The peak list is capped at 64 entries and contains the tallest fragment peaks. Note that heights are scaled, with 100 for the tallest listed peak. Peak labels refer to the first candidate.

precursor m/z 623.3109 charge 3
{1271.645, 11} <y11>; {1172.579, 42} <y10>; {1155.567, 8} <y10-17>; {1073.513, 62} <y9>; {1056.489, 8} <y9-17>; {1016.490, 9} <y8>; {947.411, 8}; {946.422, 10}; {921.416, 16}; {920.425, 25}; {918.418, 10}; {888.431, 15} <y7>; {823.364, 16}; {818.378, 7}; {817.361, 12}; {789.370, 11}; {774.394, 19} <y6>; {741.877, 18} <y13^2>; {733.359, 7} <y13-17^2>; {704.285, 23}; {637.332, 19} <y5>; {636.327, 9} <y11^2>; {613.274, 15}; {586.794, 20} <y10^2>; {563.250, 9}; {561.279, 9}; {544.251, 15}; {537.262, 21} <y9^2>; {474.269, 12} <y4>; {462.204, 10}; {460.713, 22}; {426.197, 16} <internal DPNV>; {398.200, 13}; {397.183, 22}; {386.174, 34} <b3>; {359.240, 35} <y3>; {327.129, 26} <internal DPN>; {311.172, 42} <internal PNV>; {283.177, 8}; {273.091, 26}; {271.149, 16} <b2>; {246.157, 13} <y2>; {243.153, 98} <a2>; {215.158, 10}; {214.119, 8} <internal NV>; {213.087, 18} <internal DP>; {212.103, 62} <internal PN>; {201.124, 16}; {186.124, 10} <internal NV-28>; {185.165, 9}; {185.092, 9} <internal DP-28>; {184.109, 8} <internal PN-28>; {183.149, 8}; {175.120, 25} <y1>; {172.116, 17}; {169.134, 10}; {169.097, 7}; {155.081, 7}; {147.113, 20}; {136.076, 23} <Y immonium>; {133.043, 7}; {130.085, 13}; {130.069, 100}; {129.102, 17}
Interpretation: (+26.02)-IMDPNVVGQNHYDIAR, probability 0.85
Mods: an acetaldehyde adduct on the N-terminus
Calculated mass: 1866.9047 Da
Mass error: +3.3 ppm
Bond coverage: 13 of 15
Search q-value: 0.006
Protein: ATP synthase subunit beta, mitochondrial (atp-2, P46561)
Protein positions: 416-431
Precursor neutral mass: 1866.911 Da
Order taken from the database: I1-M2, P4-N5

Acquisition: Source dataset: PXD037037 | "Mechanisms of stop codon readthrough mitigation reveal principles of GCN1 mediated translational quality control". The study's record names Caenorhabditis elegans and Homo sapiens. Protease for the digest: trypsin. Fragmentation was carried out by HCD, with Q Exactive HF as the instrument.